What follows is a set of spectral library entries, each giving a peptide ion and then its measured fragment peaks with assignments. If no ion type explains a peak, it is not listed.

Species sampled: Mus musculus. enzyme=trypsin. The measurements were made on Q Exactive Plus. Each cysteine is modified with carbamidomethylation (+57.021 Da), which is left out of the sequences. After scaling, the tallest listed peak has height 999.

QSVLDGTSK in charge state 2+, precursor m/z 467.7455
72.081 803 immonium V
74.061 99 immonium T
84.045 188 immonium Q-NH3
84.081 295 immonium K-NH3
86.097 999 immonium L/I
88.040 23 immonium D
101.071 188 a1
129.102 329 y1-H2O
130.087 111 y1-NH3
147.113 309 y1
159.113 30 int SV-CO
185.164 61 int VL-CO
187.107 17 int SV
188.102 61 a2
198.087 122 b2-H2O
199.071 98 b2-NH3
201.123 31 int LD-CO
213.158 17 int VL
216.097 63 b2
216.133 54 y2-H2O
229.118 21 int LD
234.145 208 y2
297.155 58 b3-H2O
298.138 28 b3-NH3
374.202 76 y4-H2O
392.214 334 y4
410.238 58 b4-H2O
458.740 217 prec-H2O²⁺
489.230 30 y5-H2O
507.240 451 y5
525.263 120 b5-H2O
602.317 26 y6-H2O
620.324 432 y6
719.390 139 y7
806.420 54 y8
Chance of being right: 99%

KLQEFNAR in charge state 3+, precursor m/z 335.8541
84.045 250 immonium E-H2O
84.081 639 immonium K-NH3
86.097 736 immonium L/I
87.056 79 immonium N
101.071 40 immonium Q
101.108 49 a1
102.055 137 immonium E
112.087 50 immonium R-NH3
120.081 999 immonium F
158.092 100 y1-NH3
175.119 318 y1
224.175 41 b2-H2O
225.159 18 b2-NH3
229.129 17 y2-NH3
242.185 67 b2
246.156 189 y2
343.173 141 y3-NH3
352.234 42 b3-H2O
353.219 40 b3-NH3
360.199 330 y3
370.243 55 b3
471.294 34 a4
481.278 37 b4-H2O
482.265 47 b4-NH3
499.289 86 b4
507.269 71 y4
Chance of being right: 99%

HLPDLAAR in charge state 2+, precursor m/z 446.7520
70.066 452 immonium P
86.097 999 immonium L/I
88.039 22 immonium D
110.071 784 immonium H
112.087 47 immonium R-NH3
158.092 28 y1-NH3
175.119 314 y1
223.155 833 a2
246.156 25 y2
251.150 596 b2
326.172 26 int LPD
348.204 26 b3
430.277 284 y4
625.328 222 y6-NH3
642.355 882 y6
755.443 62 y7
Chance of being right: 99%

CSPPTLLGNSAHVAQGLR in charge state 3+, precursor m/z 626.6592
175.118 999 y1
220.075 656 a2
248.069 424 b2
345.224 151 y3
473.279 164 y4
544.321 903 y5
643.389 756 y6
668.377 189 y13²⁺
767.424 215 y15²⁺
780.436 500 y7
815.950 460 y16²⁺
1052.558 250 y10
1109.583 754 y11
Chance of being right: 99%

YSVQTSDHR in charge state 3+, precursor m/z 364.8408
84.045 85 immonium Q-NH3
101.072 108 immonium Q
110.072 43 immonium H
112.087 15 immonium R-NH3
136.076 999 immonium Y
156.593 14 y2²⁺
159.113 358 int SV-CO
169.097 13 int SV-H2O
175.119 134 y1
187.108 77 int SV
212.103 16 int QT-H2O
223.108 111 a2
228.135 44 int VQ
230.114 12 int QT
233.093 16 b2-H2O
251.103 36 b2
257.623 11 y4²⁺
294.169 22 y2-H2O
312.178 441 y2
315.168 21 int SVQ
332.160 12 b3-H2O
363.171 30 y6-H2O²⁺
427.203 31 y3
514.237 79 y4
597.271 12 y5-H2O
615.284 196 y5
725.332 36 y6-H2O
726.319 61 y6-NH3
743.342 131 y6
Chance of being right: 99%

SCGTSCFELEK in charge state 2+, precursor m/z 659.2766
102.055 55 immonium E
120.081 96 immonium F
129.102 334 y1-H2O
130.086 164 y1-NH3
133.043 96 immonium C(cam)
147.113 357 y1
220.075 279 a2
248.070 701 b2
258.144 89 y2-H2O
276.155 94 y2
305.091 153 b3
319.106 58 int CGT
388.130 61 b4-H2O
389.238 227 y3
518.279 101 y4
665.347 82 y5
825.373 237 y6
912.408 490 y7
1013.460 230 y8
1052.468 170 y9-H2O
1070.482 999 y9
Chance of being right: 99%